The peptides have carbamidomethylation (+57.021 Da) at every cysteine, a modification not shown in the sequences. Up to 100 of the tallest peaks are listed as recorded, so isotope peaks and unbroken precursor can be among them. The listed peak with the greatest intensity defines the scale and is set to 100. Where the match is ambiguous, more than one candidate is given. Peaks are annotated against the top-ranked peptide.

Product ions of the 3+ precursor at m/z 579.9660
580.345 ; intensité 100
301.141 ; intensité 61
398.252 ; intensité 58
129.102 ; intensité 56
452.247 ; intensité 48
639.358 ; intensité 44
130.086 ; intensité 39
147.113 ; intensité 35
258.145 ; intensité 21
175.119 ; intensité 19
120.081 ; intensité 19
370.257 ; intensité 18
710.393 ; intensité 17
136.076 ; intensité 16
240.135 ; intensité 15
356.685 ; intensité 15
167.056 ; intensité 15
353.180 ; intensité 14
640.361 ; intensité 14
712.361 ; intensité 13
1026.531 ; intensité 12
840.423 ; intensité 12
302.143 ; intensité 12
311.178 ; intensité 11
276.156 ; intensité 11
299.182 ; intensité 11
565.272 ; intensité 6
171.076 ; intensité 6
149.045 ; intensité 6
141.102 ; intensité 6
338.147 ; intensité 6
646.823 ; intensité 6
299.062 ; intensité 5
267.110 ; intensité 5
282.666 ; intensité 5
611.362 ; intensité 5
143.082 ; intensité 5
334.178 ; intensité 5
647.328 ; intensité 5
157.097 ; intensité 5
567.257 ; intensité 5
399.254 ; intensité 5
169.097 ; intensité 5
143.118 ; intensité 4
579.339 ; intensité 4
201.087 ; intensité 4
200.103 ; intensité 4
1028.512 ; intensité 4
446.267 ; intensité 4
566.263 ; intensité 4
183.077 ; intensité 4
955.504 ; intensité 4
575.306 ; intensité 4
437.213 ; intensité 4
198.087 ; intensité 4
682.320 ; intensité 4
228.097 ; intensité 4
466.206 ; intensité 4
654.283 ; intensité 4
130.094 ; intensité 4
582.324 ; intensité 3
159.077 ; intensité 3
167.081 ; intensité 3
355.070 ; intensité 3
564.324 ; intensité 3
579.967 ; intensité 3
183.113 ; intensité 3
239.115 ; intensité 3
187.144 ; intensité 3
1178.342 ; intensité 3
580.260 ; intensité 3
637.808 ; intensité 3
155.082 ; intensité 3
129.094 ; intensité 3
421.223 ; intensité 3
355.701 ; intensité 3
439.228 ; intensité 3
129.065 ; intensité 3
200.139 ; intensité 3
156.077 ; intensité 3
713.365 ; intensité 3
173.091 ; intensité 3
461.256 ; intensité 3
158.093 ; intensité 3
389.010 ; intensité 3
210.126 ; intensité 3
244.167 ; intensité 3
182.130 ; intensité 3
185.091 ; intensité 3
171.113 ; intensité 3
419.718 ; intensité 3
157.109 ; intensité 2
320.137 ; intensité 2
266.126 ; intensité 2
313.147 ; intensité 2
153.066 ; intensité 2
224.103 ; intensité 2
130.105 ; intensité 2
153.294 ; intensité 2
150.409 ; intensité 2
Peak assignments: [(147.113, "y1+ +K"), (276.156, "y2+ +E"), (446.267, "y4+ +AV"), (575.306, "y5+ +E"), (712.361, "y6+ +H"), (356.685, "y6++"), (840.423, "y8+ +GA"), (1028.512, "y10+ +ST"), (299.182, "b3+ +RAA"), (398.252, "b4+ +V"), (639.358, "b7+ +PSG"), (710.393, "b8+ +A"), (355.701, "b8++"), (955.504, "b11+ +STG"), (1026.531, "b12+ +A"), (646.823, "b14++ +HE"), (129.102, "y1-H2O+"), (130.086, "y1-NH3+"), (258.145, "y2-H2O+"), (564.324, "b6-H2O+"), (282.666, "b6-H2O++"), (311.178, "b7-H2O++"), (637.808, "b14-H2O++"), (370.257, "a4+"), (611.362, "a7+"), (579.967, "precursor+++"), (129.065, "GA internal"), (143.082, "AA internal"), (143.118, "AV-CO internal"), (157.097, "PS-CO internal"), (159.077, "AS internal"), (167.081, "PS-H2O internal"), (171.113, "AV internal"), (173.091, "EA-CO internal"), (183.077, "EA-H2O internal"), (185.091, "PS internal"), (201.087, "EA internal"), (239.115, "HE-CO internal"), (266.126, "GAH internal"), (267.110, "HE internal"), (320.137, "AHE-H2O internal"), (338.147, "AHE internal"), (437.213, "HEAV internal"), (130.105, "y1-H2O+ iso1"), (399.254, "b4+ iso1"), (640.361, "b7+ iso1"), (647.328, "b14++ iso1"), (713.365, "y6+ iso1")]
What it could be:
- RAAVPSGASTGAHEAVEK (very strong, 99%)
Modifications: none
Molecular formula: C72H120N24O26
Monoisotopic mass: 1736.8806 Da
Mass error: -2.5 ppm
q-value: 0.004
Protein: Enolase (eno, A0A9W6GRQ9)
Location: 34-51
Neutral mass: 1736.876 Da

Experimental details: Sample details: organism: bioreactor microbial community (Methylocystis, Pseudoxanthomonas, Meiothermus); treatment: methane with selenate as electron acceptor. Proteins were subjected to digestion with trypsin. For these measurements the instrument was Q Exactive Plus and fragmentation was done by HCD.